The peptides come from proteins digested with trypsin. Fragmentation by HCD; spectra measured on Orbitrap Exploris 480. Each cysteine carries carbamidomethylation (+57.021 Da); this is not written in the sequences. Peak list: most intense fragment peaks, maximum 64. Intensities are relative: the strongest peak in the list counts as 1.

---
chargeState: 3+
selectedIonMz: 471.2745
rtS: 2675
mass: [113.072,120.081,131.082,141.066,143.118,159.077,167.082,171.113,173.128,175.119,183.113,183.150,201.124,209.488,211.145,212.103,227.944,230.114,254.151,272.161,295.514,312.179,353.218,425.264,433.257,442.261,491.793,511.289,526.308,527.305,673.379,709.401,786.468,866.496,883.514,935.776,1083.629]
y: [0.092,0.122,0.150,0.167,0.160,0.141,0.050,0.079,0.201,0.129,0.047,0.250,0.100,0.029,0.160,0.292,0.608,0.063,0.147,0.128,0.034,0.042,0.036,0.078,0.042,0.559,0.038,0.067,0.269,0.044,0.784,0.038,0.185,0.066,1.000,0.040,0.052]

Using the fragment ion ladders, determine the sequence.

The neutral mass is 1410.802 Da for the 3+ precursor at m/z 471.2745.

y series | from C-terminus | start H2O + H+ (19.018):
y1 175.119: +156.101 = R
y2 312.179: +137.060 = H
y3 425.264: +113.085 = L/I
y4 526.308: +101.044 = T
y5 673.379: +147.071 = F
y6 786.468: +113.089 = L/I
y7 883.514: +97.046 = P
y9 1083.629: +200.115 = a gap consistent with L/I + S, or T + V
Mass difference, last y ion to MH+: 328.18 = an open gap

b ladder, starting at 1.007 for a proton, read from the N-terminus:
b2 159.077: +158.070 = a gap consistent with A + S, or G + T
b3 230.114: +71.037 = A

Across the two ladders, b 230.114 to the complement of y 1083.629: 99.07 = V

Combined: <158.070>AV<200.115>PLFTLHR. These steps give only the mass of each gap. Each L may be isoleucine.

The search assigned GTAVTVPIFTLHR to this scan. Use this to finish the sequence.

The gap of 158.070 is GT, calculated 158.069.
The gap of 200.115 is TV, calculated 200.116.
Its calculated mass is 1410.798 Da, and the precursor gives 1410.802.

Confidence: 0.99
Ions assigned: 883.514 = y7, 673.379 = y5, 442.261 = y7²⁺, 212.103 = b3-H2O, 526.308 = y4, 183.150 = internal PI-CO, 173.128 = internal VT-CO, 786.468 = y6, 141.066 = b2-H2O, 143.118 = internal AV-CO, 211.145 = internal PI, 131.082 = a2, 254.151 = internal TAV-H2O, 159.077 = b2, 175.119 = y1, 272.161 = internal TAV, 120.081 = immonium F, 201.124 = internal VT, 171.113 = internal AV, 425.264 = y3, 511.289 = b6-H2O, 866.496 = y7-NH3, 230.114 = b3, 1083.629 = y9, 183.113 = internal VT-H2O, 433.257 = y7-H2O²⁺, 312.179 = y2, 709.401 = internal PIFTLH, 491.793 = y8²⁺